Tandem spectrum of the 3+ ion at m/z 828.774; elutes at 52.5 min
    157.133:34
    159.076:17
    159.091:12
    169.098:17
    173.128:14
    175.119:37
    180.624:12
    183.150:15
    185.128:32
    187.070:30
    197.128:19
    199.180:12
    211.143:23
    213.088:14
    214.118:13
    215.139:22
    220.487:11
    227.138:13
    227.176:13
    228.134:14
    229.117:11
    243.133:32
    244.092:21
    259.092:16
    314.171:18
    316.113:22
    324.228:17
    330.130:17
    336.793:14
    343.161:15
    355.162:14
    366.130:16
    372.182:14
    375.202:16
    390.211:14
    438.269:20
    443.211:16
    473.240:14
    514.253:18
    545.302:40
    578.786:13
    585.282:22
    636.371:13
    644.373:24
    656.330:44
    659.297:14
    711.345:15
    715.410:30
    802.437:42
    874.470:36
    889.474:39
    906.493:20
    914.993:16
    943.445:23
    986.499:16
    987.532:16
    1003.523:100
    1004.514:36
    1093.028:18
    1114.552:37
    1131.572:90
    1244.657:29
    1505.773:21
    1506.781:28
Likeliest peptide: ALEEAAAPLINFLQNSSAVQELR (prob. 0.99)
Modifications: none
Molecular formula: C109H178N30O36
Calculated monoisotopic mass: 2483.3020 Da
Backbone bonds with an ion: 16 of 22
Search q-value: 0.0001
Precursor neutral mass: 2483.300 Da
Peak identities: 157.13 (a2), 159.08 (internal SA), 169.10 (internal AP), 175.12 (y1), 183.15 (internal PL-CO), 185.13 (b2), 199.18 (internal LI-CO), 211.14 (internal PL), 214.12 (internal AAA), 215.14 (internal LE-CO), 227.18 (internal LI), 228.13 (internal IN), 243.13 (internal LE), 259.09 (internal EE), 314.17 (b3), 324.23 (internal PLI), 330.13 (internal EEA), 343.16 (internal EAAA), 375.20 (internal INF), 438.27 (internal PLIN), 443.21 (b4), 514.25 (b5), 545.30 (y4), 585.28 (b6), 644.37 (y5), 656.33 (b7), 715.41 (y6), 802.44 (y7), 889.47 (y8), 906.49 (y16-NH3++), 914.99 (y16++), 986.50 (y9-NH3), 1003.52 (y9), 1114.55 (y10-NH3), 1131.57 (y10), 1244.66 (y11), 1505.77 (y13), 1506.78 (y13 iso1)

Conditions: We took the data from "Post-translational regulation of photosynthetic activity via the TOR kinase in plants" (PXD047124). The material is from Nicotiana benthamiana. Sample details: material: leaf; treatment: biotin labelling; extract: streptavidin enrichment of biotinylated proteins. Protein cleavage by trypsin. The measurements used Q Exactive as the mass spectrometer and HCD for fragmentation.